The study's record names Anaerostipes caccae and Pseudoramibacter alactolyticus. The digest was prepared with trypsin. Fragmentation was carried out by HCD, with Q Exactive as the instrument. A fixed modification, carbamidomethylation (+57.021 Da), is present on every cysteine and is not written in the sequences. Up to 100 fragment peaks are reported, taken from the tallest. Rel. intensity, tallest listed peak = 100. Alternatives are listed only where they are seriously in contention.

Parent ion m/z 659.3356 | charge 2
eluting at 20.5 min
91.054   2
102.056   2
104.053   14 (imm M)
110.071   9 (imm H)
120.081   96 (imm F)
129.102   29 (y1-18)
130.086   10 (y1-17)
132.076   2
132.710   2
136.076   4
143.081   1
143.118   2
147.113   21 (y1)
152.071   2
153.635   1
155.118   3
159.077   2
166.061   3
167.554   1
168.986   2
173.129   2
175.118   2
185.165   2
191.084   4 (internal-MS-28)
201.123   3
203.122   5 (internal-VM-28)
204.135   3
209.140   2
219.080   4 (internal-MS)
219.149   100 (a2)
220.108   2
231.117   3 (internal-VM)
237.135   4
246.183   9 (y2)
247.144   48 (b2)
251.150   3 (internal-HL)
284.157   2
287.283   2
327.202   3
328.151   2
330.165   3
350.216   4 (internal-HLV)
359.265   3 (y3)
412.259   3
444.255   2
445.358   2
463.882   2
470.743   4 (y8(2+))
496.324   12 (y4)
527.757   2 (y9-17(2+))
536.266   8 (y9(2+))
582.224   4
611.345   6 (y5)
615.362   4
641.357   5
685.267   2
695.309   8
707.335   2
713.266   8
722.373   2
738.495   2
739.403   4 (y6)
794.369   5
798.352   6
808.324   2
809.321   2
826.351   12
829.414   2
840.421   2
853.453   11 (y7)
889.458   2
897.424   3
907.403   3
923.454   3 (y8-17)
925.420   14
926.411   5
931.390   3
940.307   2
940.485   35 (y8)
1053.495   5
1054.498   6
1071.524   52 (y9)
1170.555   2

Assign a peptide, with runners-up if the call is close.
1) FVMSNQDHLVK, 0.99

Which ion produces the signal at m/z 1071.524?
The peak at m/z 1071.524 is y9: the last 9 residues (MSNQDHLVK), charge 1+.

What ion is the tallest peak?
The signal at m/z 219.149 corresponds to a2, namely the first 2 residues (FV), charge 1+, minus CO.

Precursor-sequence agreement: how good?
The error is +1.5 ppm, given a calculated m/z of 659.3346.